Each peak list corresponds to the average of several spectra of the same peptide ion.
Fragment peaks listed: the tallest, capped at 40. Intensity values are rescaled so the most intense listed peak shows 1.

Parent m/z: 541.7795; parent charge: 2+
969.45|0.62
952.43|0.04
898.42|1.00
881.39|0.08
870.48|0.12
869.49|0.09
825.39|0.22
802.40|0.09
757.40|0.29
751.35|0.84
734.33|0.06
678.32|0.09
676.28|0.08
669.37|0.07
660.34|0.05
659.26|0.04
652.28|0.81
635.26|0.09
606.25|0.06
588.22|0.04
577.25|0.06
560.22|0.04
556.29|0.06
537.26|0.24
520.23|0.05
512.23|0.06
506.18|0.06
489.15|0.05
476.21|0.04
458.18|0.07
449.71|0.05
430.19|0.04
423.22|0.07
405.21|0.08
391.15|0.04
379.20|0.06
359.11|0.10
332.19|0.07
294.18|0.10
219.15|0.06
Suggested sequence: LAFVDNEFK
Estimated confidence: confident, 99%
Explained intensity: 73% | Backbone bonds with an ion: 7 of 8 | Order not shown by the fragments: F8-K9
Annotation:
mz,ion
294.18,y2+
332.19,b3+
359.11,int. DNE
391.15,int. NEF
405.21,y3-H2O+
423.22,y3+
449.71,y7++
458.18,int. VDNE
476.21,int. FVDN
506.18,int. DNEF
520.23,y4-NH3+
537.26,y4+
635.26,y5-NH3+
652.28,y5+
734.33,y6-NH3+
751.35,y6+
881.39,y7-NH3+
898.42,y7+
952.43,y8-NH3+
969.45,y8+

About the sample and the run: Organism: Zea mays. Fragmentation was carried out by CID.